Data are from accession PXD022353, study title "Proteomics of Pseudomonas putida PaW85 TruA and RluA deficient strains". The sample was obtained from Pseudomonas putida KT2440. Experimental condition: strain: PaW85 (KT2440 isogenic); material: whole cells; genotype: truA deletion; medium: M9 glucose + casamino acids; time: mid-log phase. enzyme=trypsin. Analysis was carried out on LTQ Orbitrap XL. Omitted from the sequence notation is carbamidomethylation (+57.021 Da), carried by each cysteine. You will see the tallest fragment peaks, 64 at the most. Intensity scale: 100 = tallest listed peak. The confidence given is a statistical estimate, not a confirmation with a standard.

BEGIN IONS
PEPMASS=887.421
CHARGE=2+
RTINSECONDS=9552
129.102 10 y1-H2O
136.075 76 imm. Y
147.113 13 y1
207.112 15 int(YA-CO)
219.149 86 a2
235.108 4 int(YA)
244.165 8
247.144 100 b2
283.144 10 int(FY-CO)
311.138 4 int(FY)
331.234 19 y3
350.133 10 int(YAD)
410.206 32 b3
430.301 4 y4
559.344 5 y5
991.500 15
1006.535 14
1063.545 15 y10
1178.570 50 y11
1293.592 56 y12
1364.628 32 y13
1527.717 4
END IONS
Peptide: VFYADN[Deamidated]GSSCIEVALK
How sure: firm
Modified residues: deamidation on N6; Chemical formula: C78H120N18O27S; Explained intensity: 93%; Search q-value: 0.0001; Measured neutral mass: 1772.827 Da